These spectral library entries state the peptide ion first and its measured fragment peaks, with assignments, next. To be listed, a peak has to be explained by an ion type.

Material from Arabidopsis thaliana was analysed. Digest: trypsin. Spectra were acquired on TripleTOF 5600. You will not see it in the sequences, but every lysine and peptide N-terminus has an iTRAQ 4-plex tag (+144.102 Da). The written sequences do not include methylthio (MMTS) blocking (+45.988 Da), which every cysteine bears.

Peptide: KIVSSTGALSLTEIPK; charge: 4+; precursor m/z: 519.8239
291.2138(100) <y1>
388.2663(97) <y2>
417.3073(42) <b1>
472.2983(15) <b7-H2O(2+)>
481.2989(23) <b7(2+)>
502.3947(27) <a2>
516.8169(23) <b8(2+)>
601.4640(17) <a3>
607.8786(34) <b10-H2O(2+)>
664.4116(16) <b11-H2O(2+)>
714.9465(11) <b12-H2O(2+)>
731.4517(20) <y5>
779.4562(31) <b13-H2O(2+)>
788.4675(19) <b13(2+)>
961.5858(9) <b7>
1032.6368(34) <b8>
1145.7228(15) <b9>
How sure: 0.99

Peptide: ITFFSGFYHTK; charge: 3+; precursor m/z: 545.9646
230.1969(11) <a1>
256.1531(12) <y3-H2O(2+)>
258.1912(15) <b1>
291.2092(58) <y1>
359.2398(17) <b2>
392.2578(100) <y2>
506.3022(32) <b3>
511.3035(18) <y3-H2O>
529.3069(24) <y3>
539.9662(29) <prec-H2O(3+)>
653.3640(16) <b4>
692.3767(14) <y4>
740.4205(12) <b5>
779.4073(12) <b6-H2O>
797.4254(27) <b6>
916.4953(13) <a7>
944.4955(28) <b7>
983.4956(12) <y7>
1378.6989(17) <y10>
How sure: 0.99